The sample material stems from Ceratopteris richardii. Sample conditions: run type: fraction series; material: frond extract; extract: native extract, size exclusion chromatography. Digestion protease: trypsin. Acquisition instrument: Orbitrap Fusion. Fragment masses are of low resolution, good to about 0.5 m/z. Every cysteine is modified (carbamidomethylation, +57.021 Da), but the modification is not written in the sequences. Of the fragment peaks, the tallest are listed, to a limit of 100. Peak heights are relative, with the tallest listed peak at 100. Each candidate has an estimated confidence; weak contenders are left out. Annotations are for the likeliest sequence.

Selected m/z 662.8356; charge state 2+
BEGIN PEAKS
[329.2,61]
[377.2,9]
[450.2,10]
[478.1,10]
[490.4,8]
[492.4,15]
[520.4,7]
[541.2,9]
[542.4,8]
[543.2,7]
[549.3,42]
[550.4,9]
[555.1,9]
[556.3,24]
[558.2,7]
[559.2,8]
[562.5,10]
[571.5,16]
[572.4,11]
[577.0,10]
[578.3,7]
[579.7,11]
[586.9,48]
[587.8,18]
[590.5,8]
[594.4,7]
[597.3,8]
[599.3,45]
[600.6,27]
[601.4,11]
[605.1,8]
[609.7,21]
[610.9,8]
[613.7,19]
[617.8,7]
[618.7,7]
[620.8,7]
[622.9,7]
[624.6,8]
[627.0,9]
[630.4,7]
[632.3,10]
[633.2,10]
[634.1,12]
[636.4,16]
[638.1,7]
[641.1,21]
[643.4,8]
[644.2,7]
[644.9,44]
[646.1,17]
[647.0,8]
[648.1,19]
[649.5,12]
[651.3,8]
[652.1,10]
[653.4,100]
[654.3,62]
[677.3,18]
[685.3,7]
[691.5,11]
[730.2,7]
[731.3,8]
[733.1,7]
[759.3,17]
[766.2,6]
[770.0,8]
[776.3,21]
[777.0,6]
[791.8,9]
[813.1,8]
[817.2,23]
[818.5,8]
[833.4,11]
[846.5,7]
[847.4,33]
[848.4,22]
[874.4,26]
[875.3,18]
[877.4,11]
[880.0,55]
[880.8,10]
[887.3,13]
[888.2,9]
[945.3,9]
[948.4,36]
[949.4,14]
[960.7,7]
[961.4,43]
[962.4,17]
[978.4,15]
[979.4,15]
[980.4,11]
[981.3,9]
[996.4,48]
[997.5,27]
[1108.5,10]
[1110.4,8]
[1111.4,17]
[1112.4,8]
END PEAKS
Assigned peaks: y3 (329.2); y5 (549.3); y6 (677.3); y8 (847.4); y9 (948.4); y10 (1111.4); y10^2 (556.3); b3 (377.2); b4 (478.1); b7 (776.3); b8 (833.4); b9 (996.4); b6-H2O (630.4); b7-NH3 (759.3); b9-H2O (978.4); b9-NH3 (979.4); a4 (450.2); prec-H2O^2 (653.4); y5+i (550.4); y8+i (848.4); y9+i (949.4); b9-NH3+i (980.4); b9+i (997.5); y10+i (1112.4)
Interpretation: VNYTGLQGYPGR, probability 0.99
Monoisotopic mass: 1323.6571 Da
Error: -0.4 ppm
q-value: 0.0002
Measured neutral mass: 1323.657 Da